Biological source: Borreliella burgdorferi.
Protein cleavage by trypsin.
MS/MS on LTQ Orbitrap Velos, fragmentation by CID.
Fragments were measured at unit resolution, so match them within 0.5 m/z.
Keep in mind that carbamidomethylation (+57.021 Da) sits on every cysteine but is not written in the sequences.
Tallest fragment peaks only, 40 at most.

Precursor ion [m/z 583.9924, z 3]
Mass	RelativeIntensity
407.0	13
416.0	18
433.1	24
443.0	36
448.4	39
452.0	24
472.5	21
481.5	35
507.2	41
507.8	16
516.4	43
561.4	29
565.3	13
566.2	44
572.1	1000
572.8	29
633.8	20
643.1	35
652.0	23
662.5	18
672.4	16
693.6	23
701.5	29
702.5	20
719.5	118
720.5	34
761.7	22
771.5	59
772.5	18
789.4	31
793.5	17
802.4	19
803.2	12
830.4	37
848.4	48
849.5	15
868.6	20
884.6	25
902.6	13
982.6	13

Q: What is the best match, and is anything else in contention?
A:
1. EVLKGYVLEGTLTAEK 0.99

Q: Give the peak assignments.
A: y7 719.5; b7-H2O 771.5; y8 848.4; b9^2+ 516.4; y4 448.4; y8-H2O 830.4; y9^2+ 481.5; y7 13C 720.5; b7 789.4; y5 561.4; y7-H2O 701.5; b8-H2O 884.6; b8^2+ 452.0; b12^2+ 652.0; b7-H2O 13C 772.5; y8 13C 849.5; b8 902.6